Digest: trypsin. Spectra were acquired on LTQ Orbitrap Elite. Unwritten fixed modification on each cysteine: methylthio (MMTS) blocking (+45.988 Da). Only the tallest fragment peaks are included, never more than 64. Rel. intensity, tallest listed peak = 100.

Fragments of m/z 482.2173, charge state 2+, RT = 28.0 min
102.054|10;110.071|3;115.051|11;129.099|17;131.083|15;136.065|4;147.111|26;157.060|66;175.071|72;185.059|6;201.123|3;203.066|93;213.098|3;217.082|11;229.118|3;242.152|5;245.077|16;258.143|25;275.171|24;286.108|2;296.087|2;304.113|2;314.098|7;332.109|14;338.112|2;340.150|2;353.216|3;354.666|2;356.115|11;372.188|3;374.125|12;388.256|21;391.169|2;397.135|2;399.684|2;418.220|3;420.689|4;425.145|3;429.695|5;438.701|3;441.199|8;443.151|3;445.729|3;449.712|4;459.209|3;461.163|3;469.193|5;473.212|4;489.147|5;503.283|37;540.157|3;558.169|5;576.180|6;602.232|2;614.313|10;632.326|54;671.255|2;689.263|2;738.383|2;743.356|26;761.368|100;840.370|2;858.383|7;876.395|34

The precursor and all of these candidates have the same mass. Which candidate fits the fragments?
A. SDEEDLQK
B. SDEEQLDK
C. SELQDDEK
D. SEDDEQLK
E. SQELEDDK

The answer is A, SDEEDLQK. b and y ions with a match: 12 for A, 8 for B, 4 for C, 8 for D and 3 for E.

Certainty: 0.99
Marked peaks: 102.054 (E immonium); 147.111 (y1); 175.071 (a2); 201.123 (internal DL-CO); 203.066 (b2); 217.082 (internal DE-CO); 229.118 (internal DL); 242.152 (internal LQ); 245.077 (internal DE); 258.143 (y2-NH3); 275.171 (y2); 304.113 (a3); 314.098 (b3-H2O); 332.109 (b3); 388.256 (y3); 429.695 (y7-H2O++); 438.701 (y7++); 473.212 (p-H2O++); 489.147 (internal DEED); 503.283 (y4); 558.169 (b5-H2O); 576.180 (b5); 614.313 (y5-H2O); 632.326 (y5); 671.255 (b6-H2O); 689.263 (b6); 743.356 (y6-H2O); 761.368 (y6); 858.383 (y7-H2O); 876.395 (y7)